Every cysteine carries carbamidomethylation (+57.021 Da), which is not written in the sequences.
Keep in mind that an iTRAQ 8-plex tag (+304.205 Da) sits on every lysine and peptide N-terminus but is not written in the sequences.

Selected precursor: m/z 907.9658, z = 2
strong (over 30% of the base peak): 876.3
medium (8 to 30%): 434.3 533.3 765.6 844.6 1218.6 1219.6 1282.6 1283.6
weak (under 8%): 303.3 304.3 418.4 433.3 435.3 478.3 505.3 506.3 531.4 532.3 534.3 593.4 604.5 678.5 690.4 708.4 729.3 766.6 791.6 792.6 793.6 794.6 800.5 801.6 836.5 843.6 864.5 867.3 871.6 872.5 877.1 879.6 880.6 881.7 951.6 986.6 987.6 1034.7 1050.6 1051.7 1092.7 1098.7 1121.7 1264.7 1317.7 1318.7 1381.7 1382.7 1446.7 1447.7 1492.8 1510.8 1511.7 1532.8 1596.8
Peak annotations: [(678.5, "y5"), (765.6, "y6"), (880.6, "y7"), (951.6, "y8"), (593.4, "y10++"), (1282.6, "y11"), (1381.7, "y12"), (434.3, "b1"), (533.3, "b2"), (864.5, "b5"), (1050.6, "b7"), (1264.7, "y11-H2O"), (1510.8, "b11-NH3"), (505.3, "a2"), (435.3, "b1 iso1"), (534.3, "b2 iso1"), (766.6, "y6 iso1"), (881.7, "y7 iso1"), (1051.7, "b7 iso1"), (1283.6, "y11 iso1"), (1382.7, "y12 iso1"), (1511.7, "b11-NH3 iso1")]
Assignment: EVPSM(+15.99)ADSLYNIR
Assignment confidence: 99%
Alternatives: -
Molecular formula: C71[13C]7H127N20[15N]O26S | Theoretical neutral mass: 1813.9187 Da | Precursor mass error: -0.9 ppm | Share of listed intensity explained: 38% | Bonds covered: 7 of 12 | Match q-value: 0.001 | Residues the ladder does not order: S4-M5, L9-R13

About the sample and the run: Derived from Rattus rattus. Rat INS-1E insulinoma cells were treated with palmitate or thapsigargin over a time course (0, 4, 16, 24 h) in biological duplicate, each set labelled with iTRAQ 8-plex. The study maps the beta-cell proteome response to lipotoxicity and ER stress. Experimental condition: material: INS-1E insulinoma cells; strain: INS-1E. Peptides were generated by digestion with trypsin. Spectra from LTQ Orbitrap Velos, fragmentation method CID. Low-resolution MS/MS; allow 0.5 m/z on fragment masses.